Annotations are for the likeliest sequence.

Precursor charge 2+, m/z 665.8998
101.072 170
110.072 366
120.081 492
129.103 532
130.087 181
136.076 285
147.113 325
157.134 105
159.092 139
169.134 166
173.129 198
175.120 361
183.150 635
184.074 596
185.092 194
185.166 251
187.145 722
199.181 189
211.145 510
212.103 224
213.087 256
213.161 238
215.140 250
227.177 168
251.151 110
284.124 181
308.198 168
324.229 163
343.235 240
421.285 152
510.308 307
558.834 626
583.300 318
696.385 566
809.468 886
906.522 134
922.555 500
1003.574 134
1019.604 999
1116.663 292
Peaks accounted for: y1 (175.120); y4 (583.300); y5 (696.385); y6 (809.468); y7 (922.555); y8 (1019.604); y8 2+ (510.308); y9 (1116.663); y9 2+ (558.834); b2 (215.140); a2 (187.145); internal LP-CO (183.150); internal LL-CO (199.181); internal LP (211.145); internal LL (227.177); internal LPP (308.198); internal PLL (324.229); internal LPPL (421.285); imm. F (120.081)
Suggested sequence: TLPPLLINFFR, probability 0.99
Chemical formula: C66H103N15O14
Error: +3.1 ppm
Bond coverage: 7 of 10
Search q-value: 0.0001
Source protein: Mis6-domain-containing protein (NCU04131, Q1K7M1)
Location: 241-251
Measured neutral mass: 1329.785 Da

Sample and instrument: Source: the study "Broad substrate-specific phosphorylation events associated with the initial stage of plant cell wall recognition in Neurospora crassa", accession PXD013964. Origin (species): Neurospora crassa. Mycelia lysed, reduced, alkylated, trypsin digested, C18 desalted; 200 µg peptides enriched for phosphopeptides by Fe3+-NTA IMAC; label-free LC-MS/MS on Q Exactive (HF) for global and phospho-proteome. Sample conditions: strain: FGSC 2489; genotype: wild type; medium: Vogel's salts, pre-grown on 2% sucrose; treatment: D-xylose; dose: 2 mM; time: 2 minute. Peptides were produced with trypsin as the protease.